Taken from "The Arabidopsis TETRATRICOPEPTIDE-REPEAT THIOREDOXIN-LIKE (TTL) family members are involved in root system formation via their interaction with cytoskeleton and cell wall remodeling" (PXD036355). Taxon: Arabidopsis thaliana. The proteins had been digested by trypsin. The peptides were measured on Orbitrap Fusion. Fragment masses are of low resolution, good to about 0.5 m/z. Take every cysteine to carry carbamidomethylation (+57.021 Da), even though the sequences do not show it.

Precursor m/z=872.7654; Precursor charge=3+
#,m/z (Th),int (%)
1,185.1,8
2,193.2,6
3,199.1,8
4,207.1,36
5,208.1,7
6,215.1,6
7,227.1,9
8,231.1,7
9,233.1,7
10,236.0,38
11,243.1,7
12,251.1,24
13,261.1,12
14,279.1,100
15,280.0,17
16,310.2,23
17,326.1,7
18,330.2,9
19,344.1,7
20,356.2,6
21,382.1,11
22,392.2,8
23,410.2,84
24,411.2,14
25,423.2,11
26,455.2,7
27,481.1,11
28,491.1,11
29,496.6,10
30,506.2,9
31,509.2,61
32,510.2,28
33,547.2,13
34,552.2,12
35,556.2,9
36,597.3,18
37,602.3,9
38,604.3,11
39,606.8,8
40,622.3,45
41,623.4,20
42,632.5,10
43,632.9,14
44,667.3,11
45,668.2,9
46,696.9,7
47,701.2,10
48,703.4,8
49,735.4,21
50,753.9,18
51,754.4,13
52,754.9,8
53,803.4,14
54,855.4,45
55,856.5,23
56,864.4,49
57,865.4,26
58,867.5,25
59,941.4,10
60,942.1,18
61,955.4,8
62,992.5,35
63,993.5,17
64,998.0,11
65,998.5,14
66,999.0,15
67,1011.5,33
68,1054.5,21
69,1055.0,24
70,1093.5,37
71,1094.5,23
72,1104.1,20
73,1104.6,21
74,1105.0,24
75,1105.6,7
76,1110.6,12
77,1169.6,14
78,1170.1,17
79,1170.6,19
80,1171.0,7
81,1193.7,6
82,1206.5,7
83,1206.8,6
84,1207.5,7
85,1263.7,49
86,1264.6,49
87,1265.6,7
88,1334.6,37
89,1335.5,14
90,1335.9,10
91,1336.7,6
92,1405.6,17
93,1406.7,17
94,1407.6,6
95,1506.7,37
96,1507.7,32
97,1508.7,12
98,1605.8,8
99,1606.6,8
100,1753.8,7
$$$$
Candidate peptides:
  [Delta:H(2)C(2)]-DHMVLLEFVTAAGITHGMDELYK	0.75
Precursor neutral mass: 2615.274 Da
Fragment ions: {"y(2)": 310.2, "y(3)": 423.2, "y(4)": 552.2, "y(5)": 667.3, "y(7)": 855.4, "y(8)": 992.5, "y(9)": 1093.5, "y(9)++": 547.2, "y(10)": 1206.5, "y(11)": 1263.7, "y(11)++": 632.5, "y(12)": 1334.6, "y(13)": 1405.6, "y(13)++": 703.4, "y(14)": 1506.7, "y(14)++": 754.4, "y(15)": 1605.8, "y(15)++": 803.4, "y(17)++": 941.4, "y(18)++": 998.5, "y(19)++": 1055.0, "y(20)++": 1104.1, "y(21)++": 1169.6, "b(2)": 279.1, "b(3)": 410.2, "b(4)": 509.2, "b(5)": 622.3, "b(6)": 735.4, "b(7)": 864.4, "b(8)": 1011.5, "b(8)++": 506.2, "b(9)": 1110.6, "b(2)-H2O": 261.1, "b(3)-H2O": 392.2, "b(4)-H2O": 491.1, "b(5)-H2O": 604.3, "b(10)-H2O": 1193.7, "b(11)-H2O": 1264.6, "b(13)-H2O++": 696.9, "a(2)": 251.1, "a(3)": 382.1, "b(3) iso1": 411.2, "b(4) iso1": 510.2, "b(5) iso1": 623.4, "y(7) iso1": 856.5, "b(7) iso1": 865.4, "y(9) iso1": 1094.5, "b(11)-H2O iso1": 1265.6, "y(12) iso1": 1335.5, "y(13) iso1": 1406.7, "y(14) iso1": 1507.7, "y(15) iso1": 1606.6}